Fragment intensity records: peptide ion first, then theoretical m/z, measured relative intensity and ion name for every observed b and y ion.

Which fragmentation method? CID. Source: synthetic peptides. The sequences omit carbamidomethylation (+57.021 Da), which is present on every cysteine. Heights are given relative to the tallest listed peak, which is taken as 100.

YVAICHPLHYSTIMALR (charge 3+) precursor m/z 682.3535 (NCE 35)
(263.139, 5%) "b2"
(288.203, 1%) "y2"
(302.186, 1%) "y5^2+"
(334.176, 3%) "b3"
(352.710, 1%) "y6^2+"
(359.240, 1%) "y3"
(396.226, 1%) "y7^2+"
(421.205, 1%) "b7^2+"
(447.260, 1%) "b4"
(477.747, 1%) "b8^2+"
(490.281, 3%) "y4"
(546.276, 9%) "b9^2+"
(546.287, 9%) "y9^2+"
(603.365, 2%) "y5"
(607.291, 1%) "b5"
(627.808, 6%) "b10^2+"
(651.355, 7%) "y11^2+"
(671.324, 2%) "b11^2+"
(704.412, 3%) "y6"
(719.885, 4%) "y12^2+"
(721.848, 1%) "b12^2+"
(744.350, 2%) "b6"
(778.390, 1%) "b13^2+"
(791.444, 6%) "y7"
(799.900, 21%) "y13^2+"
(841.403, 1%) "b7"
(843.910, 1%) "b14^2+"
(856.442, 15%) "y14^2+"
(879.429, 1%) "b15^2+"
(891.961, 100%) "y15^2+"
(935.971, 1%) "b16^2+"
(941.495, 3%) "y16^2+"
(954.487, 4%) "b8"
(954.508, 4%) "y8"
(1091.546, 1%) "b9"
(1091.567, 1%) "y9"
(1204.651, 1%) "y10"
(1254.609, 1%) "b10"
(1301.703, 2%) "y11"
(1438.762, 1%) "y12"

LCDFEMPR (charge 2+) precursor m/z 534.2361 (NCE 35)
(175.119, 2%) "y1"
(266.631, 1%) "y4^2+"
(272.172, 18%) "y2"
(274.122, 24%) "b2"
(340.165, 1%) "y5^2+"
(389.149, 13%) "b3"
(403.212, 22%) "y3"
(477.694, 25%) "y7^2+"
(536.217, 1%) "b4"
(665.260, 8%) "b5"
(679.323, 22%) "y5"
(794.350, 100%) "y6"
(796.300, 12%) "b6"
(893.353, 1%) "b7"
(954.381, 9%) "y7"

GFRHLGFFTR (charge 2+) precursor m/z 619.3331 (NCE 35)
(175.119, 2%) "y1"
(205.097, 1%) "b2"
(276.167, 3%) "y2"
(306.174, 1%) "b5^2+"
(334.685, 1%) "b6^2+"
(361.198, 24%) "b3"
(408.219, 6%) "b7^2+"
(423.235, 6%) "y3"
(439.238, 10%) "y7^2+"
(481.753, 11%) "b8^2+"
(498.257, 6%) "b4"
(517.288, 7%) "y8^2+"
(532.277, 7%) "b9^2+"
(570.303, 6%) "y4"
(590.822, 20%) "y9^2+"
(611.341, 100%) "b5"
(627.325, 29%) "y5"
(668.363, 5%) "b6"
(740.409, 24%) "y6"
(815.431, 13%) "b7"
(877.468, 76%) "y7"
(962.500, 11%) "b8"
(1033.569, 1%) "y8"
(1063.547, 7%) "b9"

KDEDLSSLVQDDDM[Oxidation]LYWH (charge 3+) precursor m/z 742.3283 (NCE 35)
(244.129, 4%) "b2"
(253.113, 3%) "y3^2+"
(301.145, 1%) "b5^2+"
(342.156, 34%) "y2"
(373.172, 1%) "b3"
(383.173, 4%) "y5^2+"
(388.177, 2%) "b7^2+"
(440.687, 5%) "y6^2+"
(444.719, 17%) "b8^2+"
(488.199, 13%) "b4"
(494.253, 34%) "b9^2+"
(498.200, 8%) "y7^2+"
(505.219, 76%) "y3"
(555.714, 24%) "y8^2+"
(558.283, 22%) "b10^2+"
(601.283, 26%) "b5"
(615.796, 18%) "b11^2+"
(618.303, 27%) "y4"
(619.743, 88%) "y9^2+"
(669.277, 41%) "y10^2+"
(673.310, 11%) "b12^2+"
(688.315, 23%) "b6"
(725.819, 16%) "y11^2+"
(730.823, 26%) "b13^2+"
(765.339, 12%) "y5"
(769.335, 15%) "y12^2+"
(775.347, 19%) "b7"
(804.341, 27%) "b14^2+"
(812.851, 19%) "y13^2+"
(860.883, 60%) "b15^2+"
(869.393, 7%) "y14^2+"
(880.366, 21%) "y6"
(888.431, 100%) "b8"
(926.907, 3%) "y15^2+"
(942.414, 52%) "b16^2+"
(987.499, 75%) "b9"
(991.428, 2%) "y16^2+"
(995.393, 26%) "y7"
(1035.454, 25%) "b17^2+"
(1110.420, 71%) "y8"
(1115.558, 18%) "b10"
(1230.585, 2%) "b11"
(1238.478, 46%) "y9"
(1337.547, 6%) "y10"
(1345.612, 1%) "b12"
(1460.639, 1%) "b13"
(1537.663, 1%) "y12"
(1720.758, 1%) "b15"

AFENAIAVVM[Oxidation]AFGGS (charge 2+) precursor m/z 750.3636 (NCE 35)
(219.113, 1%) "b2"
(220.093, 1%) "y3"
(348.155, 2%) "b3"
(367.161, 2%) "y4"
(438.198, 4%) "y5"
(462.198, 2%) "b4"
(533.235, 11%) "b5"
(585.234, 46%) "y6"
(646.320, 31%) "b6"
(684.302, 100%) "y7"
(717.357, 18%) "b7"
(783.371, 20%) "y8"
(816.425, 75%) "b8"
(854.408, 45%) "y9"
(915.493, 35%) "b9"
(967.492, 7%) "y10"
(1038.529, 2%) "y11"
(1062.529, 4%) "b10"
(1133.566, 3%) "b11"
(1152.572, 3%) "y12"
(1280.634, 9%) "b12"
(1281.614, 5%) "y13"
(1337.656, 1%) "b13"

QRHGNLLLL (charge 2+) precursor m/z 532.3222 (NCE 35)
(245.186, 9%) "y2"
(285.167, 4%) "b2"
(297.149, 1%) "b5^2+"
(353.691, 8%) "b6^2+"
(358.270, 1%) "y3"
(390.242, 1%) "y7^2+"
(410.233, 42%) "b7^2+"
(422.226, 1%) "b3"
(466.775, 100%) "b8^2+"
(471.354, 1%) "y4"
(479.247, 1%) "b4"
(585.397, 1%) "y5"
(593.290, 1%) "b5"
(642.419, 1%) "y6"
(706.374, 4%) "b6"
(779.477, 5%) "y7"
(819.458, 13%) "b7"
(932.542, 1%) "b8"

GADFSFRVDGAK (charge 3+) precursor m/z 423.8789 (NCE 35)
(129.066, 4%) "b2"
(138.089, 1%) "y3^2+"
(147.113, 1%) "y1"
(218.150, 1%) "y2"
(244.093, 3%) "b3"
(245.137, 1%) "y5^2+"
(275.171, 1%) "y3"
(323.188, 1%) "y6^2+"
(390.198, 1%) "y4"
(391.161, 2%) "b4"
(391.185, 2%) "b7^2+"
(396.722, 2%) "y7^2+"
(440.238, 8%) "y8^2+"
(440.719, 8%) "b8^2+"
(478.193, 1%) "b5"
(489.267, 1%) "y5"
(498.233, 1%) "b9^2+"
(513.772, 10%) "y9^2+"
(526.743, 1%) "b10^2+"
(562.262, 3%) "b11^2+"
(571.285, 100%) "y10^2+"
(606.804, 1%) "y11^2+"
(625.262, 1%) "b6"
(645.368, 1%) "y6"
(781.363, 1%) "b7"
(880.431, 1%) "b8"
(995.458, 1%) "b9"

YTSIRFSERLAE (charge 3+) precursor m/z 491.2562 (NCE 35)
(148.060, 6%) "y1"
(219.098, 3%) "y2"
(265.118, 13%) "b2"
(309.166, 1%) "y5^2+"
(311.171, 2%) "b5^2+"
(332.182, 2%) "y3"
(352.150, 2%) "b3"
(384.706, 9%) "b6^2+"
(426.217, 27%) "y7^2+"
(428.222, 8%) "b7^2+"
(465.234, 4%) "b4"
(504.267, 4%) "y8^2+"
(560.809, 5%) "y9^2+"
(604.325, 100%) "y10^2+"
(617.325, 3%) "y5"
(621.336, 1%) "b5"
(627.336, 1%) "b10^2+"
(654.849, 17%) "y11^2+"
(662.854, 18%) "b11^2+"
(704.357, 3%) "y6"
(768.404, 53%) "b6"
(851.426, 7%) "y7"
(855.436, 1%) "b7"
(1007.527, 1%) "y8"